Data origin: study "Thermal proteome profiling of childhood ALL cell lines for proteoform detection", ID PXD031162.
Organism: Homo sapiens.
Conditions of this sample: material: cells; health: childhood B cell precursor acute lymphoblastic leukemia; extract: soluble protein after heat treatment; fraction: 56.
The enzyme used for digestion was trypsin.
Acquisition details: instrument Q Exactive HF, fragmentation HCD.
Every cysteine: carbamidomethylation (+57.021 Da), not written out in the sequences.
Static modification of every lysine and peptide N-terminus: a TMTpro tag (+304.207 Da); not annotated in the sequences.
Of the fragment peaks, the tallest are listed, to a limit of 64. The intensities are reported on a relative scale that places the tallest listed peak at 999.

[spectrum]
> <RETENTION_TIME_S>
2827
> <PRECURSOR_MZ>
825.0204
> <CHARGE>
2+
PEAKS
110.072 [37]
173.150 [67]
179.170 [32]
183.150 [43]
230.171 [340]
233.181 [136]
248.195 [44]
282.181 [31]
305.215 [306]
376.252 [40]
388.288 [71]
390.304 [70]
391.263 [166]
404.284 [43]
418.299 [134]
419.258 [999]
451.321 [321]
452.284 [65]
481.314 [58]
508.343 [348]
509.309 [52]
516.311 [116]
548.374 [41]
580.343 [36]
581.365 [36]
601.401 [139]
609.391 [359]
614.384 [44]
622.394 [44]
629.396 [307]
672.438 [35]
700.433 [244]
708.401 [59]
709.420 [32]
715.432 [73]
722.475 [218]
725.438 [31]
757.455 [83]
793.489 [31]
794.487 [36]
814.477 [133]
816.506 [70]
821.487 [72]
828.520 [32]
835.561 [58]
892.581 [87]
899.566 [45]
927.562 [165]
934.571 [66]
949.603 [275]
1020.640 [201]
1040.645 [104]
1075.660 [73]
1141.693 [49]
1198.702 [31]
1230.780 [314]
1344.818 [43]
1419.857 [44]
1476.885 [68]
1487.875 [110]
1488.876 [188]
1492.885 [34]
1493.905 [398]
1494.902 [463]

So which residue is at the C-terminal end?
K, that is, lysine.

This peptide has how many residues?
Residues: 11.

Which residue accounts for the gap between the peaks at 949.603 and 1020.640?
Gap of 71.037 observed, consistent with residue mass 71.037 for alanine (A).

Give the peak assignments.
282.181 -> int. PLA, 305.215 -> whole tag, 391.263 -> a1, 419.258 -> b1, 451.321 -> y1, 508.343 -> y2, 509.309 -> int. PLAGGL, 516.311 -> b2, 601.401 -> a3, 609.391 -> y3, 629.396 -> b3, 672.438 -> a4, 700.433 -> b4, 722.475 -> y4, 757.455 -> b5, 814.477 -> b6, 816.506 -> precursor-17^2, 835.561 -> y5, 892.581 -> y6, 899.566 -> a7, 927.562 -> b7, 949.603 -> y7, 1020.640 -> y8, 1040.645 -> b8, 1141.693 -> b9, 1230.780 -> y10

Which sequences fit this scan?
NPLAGGLLTGK
Estimated confidence: confident, 99%
Not ruled out: none